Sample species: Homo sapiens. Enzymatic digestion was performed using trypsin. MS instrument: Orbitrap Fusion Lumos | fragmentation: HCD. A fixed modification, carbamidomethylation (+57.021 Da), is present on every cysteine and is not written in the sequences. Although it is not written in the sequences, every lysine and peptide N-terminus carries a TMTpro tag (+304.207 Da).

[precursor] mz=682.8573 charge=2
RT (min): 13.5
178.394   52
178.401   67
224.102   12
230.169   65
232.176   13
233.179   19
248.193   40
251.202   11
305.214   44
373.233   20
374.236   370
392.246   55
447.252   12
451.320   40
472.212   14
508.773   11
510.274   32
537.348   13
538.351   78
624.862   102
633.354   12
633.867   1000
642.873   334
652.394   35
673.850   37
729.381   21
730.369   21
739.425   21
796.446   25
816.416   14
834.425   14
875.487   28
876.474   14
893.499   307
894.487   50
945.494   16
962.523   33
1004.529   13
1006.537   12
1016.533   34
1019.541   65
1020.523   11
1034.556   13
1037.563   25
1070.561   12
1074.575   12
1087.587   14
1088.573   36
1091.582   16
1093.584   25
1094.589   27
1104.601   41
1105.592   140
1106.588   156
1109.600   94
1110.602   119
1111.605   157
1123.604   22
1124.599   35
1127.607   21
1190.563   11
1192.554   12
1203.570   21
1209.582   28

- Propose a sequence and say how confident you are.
  S(+79.97)PGSNSK, 99%

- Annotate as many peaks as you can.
  451.320: y1, 538.351: y2, 652.394: y3, 739.425: y4, 796.446: y5, 893.499: y6, 447.252: y6++, 472.212: b1, 875.487: y6-H2O, 876.474: y6-NH3, 729.381: b5-H3PO4, 816.416: b6-H3PO4, 633.867: p-H3PO4++, 673.850: p-H2O++, 305.214: cleaved tag

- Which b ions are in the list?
  b1.

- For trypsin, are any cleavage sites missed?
  None present.

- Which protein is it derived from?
  General transcription factor II-I (GTF2I, P78347), residues 674 to 680.

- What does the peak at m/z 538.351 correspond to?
  What appears at m/z 538.351 is y2, namely the last 2 residues (SK), charge 1+.